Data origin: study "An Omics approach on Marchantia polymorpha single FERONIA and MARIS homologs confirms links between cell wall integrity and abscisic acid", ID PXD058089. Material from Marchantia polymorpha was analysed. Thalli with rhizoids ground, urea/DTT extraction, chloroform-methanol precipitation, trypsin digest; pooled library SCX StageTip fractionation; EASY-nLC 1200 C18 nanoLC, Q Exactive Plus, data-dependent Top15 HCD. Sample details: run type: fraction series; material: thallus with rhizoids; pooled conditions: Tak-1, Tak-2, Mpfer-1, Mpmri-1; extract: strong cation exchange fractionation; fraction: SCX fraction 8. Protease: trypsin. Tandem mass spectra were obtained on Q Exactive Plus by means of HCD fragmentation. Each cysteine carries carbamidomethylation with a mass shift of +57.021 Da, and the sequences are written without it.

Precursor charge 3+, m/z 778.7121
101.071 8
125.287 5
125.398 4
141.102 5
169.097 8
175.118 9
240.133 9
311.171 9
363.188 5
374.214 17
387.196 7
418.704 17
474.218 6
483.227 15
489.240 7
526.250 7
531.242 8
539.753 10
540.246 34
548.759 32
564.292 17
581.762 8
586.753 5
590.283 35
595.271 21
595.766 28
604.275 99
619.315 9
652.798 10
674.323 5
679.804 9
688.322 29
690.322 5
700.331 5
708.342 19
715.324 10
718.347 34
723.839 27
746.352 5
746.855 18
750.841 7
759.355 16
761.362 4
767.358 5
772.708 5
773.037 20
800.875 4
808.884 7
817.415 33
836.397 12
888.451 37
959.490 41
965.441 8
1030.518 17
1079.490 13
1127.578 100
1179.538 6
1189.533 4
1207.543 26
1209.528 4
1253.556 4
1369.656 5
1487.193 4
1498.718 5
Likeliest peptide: ETRPSHQENQPAAAVQTDAQR
Confidence: 99%
Close rivals: none found
PTMs: none | Precursor mass error: +1.6 ppm | Bonds covered: 15 of 20 | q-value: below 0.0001 | Precursor neutral mass: 2333.114 Da
Fragment annotation:
175.118: y(1)
374.214: y(3)
489.240: y(4)
590.283: y(5)
718.347: y(6)
817.415: y(7)
888.451: y(8)
959.490: y(9)
1030.518: y(10)
1127.578: y(11)
564.292: y(11)^2
1498.718: y(14)
387.196: b(3)
708.342: b(6)
836.397: b(7)
418.704: b(7)^2
965.441: b(8)
483.227: b(8)^2
1079.490: b(9)
540.246: b(9)^2
1207.543: b(10)
604.275: b(10)^2
652.798: b(11)^2
688.322: b(12)^2
723.839: b(13)^2
759.355: b(14)^2
808.884: b(15)^2
700.331: y(6)-18
619.315: y(12)-18^2
690.322: b(6)-18
474.218: b(8)-18^2
531.242: b(9)-18^2
1189.533: b(10)-18
595.271: b(10)-18^2
595.766: b(10)-17^2
679.804: b(12)-17^2
715.324: b(13)-17^2
750.841: b(14)-17^2
772.708: precursor-18^3
773.037: precursor-17^3
141.102: int(PA-28)
169.097: int(PA)
240.133: int(PAA)
311.171: int(PAAA)
101.071: immonium Q